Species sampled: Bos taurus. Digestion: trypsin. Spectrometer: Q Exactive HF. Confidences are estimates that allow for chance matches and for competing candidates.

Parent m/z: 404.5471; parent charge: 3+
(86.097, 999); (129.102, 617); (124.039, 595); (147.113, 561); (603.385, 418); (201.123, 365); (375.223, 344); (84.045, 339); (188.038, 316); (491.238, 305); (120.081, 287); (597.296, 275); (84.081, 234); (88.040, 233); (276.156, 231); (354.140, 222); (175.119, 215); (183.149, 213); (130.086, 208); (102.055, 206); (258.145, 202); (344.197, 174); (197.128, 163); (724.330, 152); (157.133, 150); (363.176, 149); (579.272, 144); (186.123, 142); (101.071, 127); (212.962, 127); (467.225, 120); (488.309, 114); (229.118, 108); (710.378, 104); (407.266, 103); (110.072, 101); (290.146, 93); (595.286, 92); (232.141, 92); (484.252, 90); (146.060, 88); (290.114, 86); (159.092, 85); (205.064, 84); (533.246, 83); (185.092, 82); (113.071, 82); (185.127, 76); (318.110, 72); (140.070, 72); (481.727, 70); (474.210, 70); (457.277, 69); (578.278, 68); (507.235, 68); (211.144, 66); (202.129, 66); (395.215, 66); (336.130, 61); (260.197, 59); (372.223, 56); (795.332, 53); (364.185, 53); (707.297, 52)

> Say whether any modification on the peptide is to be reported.
No reportable modification.

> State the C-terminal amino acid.
Lysine, K.

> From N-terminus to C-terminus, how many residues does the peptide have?
The peptide has 10 residues.

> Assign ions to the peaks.
| m/z | ion |
|---|---|
| 84.045 | imm(E-H2O) |
| 84.081 | imm(K-NH3) |
| 86.097 | imm(L/I) |
| 88.040 | a1 |
| 101.071 | imm(Q) |
| 102.055 | imm(E) |
| 110.072 | imm(H) |
| 129.102 | y1-H2O |
| 130.086 | y1-NH3 |
| 147.113 | y1 |
| 258.145 | y2-H2O |
| 276.156 | y2 |
| 336.130 | b3-H2O |
| 354.140 | b3 |
| 375.223 | y3 |
| 467.225 | b4 |
| 488.309 | y4 |
| 595.286 | b5 |
| 707.297 | b6-NH3 |
| 724.330 | b6 |

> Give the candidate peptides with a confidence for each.
DTHIQEIVEK
Confidence: 0.99

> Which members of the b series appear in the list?
b3, b4, b5 and b6.

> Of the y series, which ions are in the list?
y1, y2, y3 and y4.

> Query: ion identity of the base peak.
m/z 86.097 = imm(L/I); the immonium ion of leucine or isoleucine.

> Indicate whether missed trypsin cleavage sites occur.
The peptide contains none.